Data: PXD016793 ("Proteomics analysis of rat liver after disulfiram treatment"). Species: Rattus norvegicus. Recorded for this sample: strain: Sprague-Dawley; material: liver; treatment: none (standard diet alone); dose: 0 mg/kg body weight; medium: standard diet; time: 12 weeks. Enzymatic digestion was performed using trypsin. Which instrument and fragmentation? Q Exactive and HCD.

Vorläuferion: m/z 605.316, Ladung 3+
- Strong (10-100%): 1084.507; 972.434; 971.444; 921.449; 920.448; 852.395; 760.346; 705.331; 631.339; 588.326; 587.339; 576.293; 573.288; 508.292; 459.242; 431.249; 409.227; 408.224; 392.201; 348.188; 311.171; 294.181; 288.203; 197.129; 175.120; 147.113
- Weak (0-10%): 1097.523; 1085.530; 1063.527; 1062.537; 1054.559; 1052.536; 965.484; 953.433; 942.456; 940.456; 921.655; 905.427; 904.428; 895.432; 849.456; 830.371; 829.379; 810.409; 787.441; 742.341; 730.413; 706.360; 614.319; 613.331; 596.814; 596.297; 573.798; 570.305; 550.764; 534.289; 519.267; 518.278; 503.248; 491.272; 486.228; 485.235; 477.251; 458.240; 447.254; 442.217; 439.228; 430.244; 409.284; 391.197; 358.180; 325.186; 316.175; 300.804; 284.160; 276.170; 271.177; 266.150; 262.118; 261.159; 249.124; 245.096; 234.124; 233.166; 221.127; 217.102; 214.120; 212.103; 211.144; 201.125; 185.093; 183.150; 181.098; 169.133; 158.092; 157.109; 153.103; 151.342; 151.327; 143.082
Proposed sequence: AASGTKEDPNLVPSVSNK
How sure: 99%
Monoisotopic mass: 1812.9218 Da
Cleavages seen: 10 of 17
Measured neutral mass: 1812.926 Da
Assignments: 143.08: b(2), 147.11: y(1), 212.10: b(3)-H2O, 261.16: y(2), 266.15: int(VPS-H2O), 284.16: int(VPS), 316.18: y(6)(2+), 325.19: int(PNL), 348.19: y(3), 447.25: y(4), 485.24: int(PSVSN), 486.23: b(10)(2+), 534.29: y(5), 613.33: y(6)-H2O, 614.32: y(6)-NH3, 631.34: y(6), 730.41: y(7), 742.34: b(8)-H2O, 760.35: b(8), 953.43: b(10)-H2O, 971.44: b(10), 1084.51: b(11)